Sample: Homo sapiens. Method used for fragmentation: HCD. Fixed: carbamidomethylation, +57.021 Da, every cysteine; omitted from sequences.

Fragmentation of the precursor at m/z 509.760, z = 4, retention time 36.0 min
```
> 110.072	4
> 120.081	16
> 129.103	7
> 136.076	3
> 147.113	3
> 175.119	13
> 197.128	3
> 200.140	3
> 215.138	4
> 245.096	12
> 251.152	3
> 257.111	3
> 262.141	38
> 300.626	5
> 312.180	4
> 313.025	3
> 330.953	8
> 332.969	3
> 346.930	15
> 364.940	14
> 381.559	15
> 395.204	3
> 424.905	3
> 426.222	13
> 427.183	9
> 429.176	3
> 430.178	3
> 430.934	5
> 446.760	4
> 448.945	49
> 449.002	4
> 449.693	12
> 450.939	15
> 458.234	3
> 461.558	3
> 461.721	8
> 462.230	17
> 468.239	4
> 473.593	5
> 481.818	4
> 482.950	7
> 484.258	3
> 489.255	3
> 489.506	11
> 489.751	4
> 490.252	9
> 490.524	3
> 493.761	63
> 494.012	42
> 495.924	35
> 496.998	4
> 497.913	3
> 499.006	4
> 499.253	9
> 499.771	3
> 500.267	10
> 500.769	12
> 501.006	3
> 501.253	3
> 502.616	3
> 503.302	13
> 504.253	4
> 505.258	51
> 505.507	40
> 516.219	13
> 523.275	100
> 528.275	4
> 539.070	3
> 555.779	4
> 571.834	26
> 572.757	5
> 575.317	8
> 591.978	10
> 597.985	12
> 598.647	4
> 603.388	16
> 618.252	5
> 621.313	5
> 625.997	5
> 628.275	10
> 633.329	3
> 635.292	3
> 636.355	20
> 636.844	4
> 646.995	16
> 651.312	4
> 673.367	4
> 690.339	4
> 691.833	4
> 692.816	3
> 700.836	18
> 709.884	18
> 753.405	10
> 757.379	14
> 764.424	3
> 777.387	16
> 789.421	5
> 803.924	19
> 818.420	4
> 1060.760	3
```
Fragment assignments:
m/z 110.072: imm H
m/z 120.081: imm F
m/z 175.119: y1
m/z 245.096: b2
m/z 251.152: int(HL)
m/z 262.141: y4^2
m/z 312.180: y2
m/z 381.559: y9^3
m/z 426.222: y3
m/z 430.178: b4
m/z 446.760: y7^2
m/z 473.593: y11^3
m/z 493.761: parent-64^4
m/z 494.012: parent-64^4+i
m/z 503.302: y8^2
m/z 505.258: b13^3
m/z 505.507: parent-17^4
m/z 516.219: b9^2
m/z 523.275: y4
m/z 571.834: y9^2
m/z 572.757: b10^2
m/z 597.985: y15^3
m/z 618.252: b6
m/z 621.313: b16^3
m/z 636.355: y5
m/z 646.995: y16^3
m/z 691.833: b12-18^2
m/z 700.836: b12^2
m/z 709.884: y11^2
m/z 753.405: y12^2
m/z 757.379: b13^2
m/z 764.424: y6
m/z 803.924: y13^2
First choice: PM[Oxidation]GQTSFEHLKQLPNHR, probability 0.99
Molecular formula: C88H138N28O26S
Bonds covered: 14 of 16
Protein match: Putative protein-lysine deacylase ABHD14B (ABHD14B, Q96IU4)
Residues: 163-179
Organism: Homo sapiens
Observed mass: 2035.011 Da
Order taken from the database: G3-Q4, F7-E8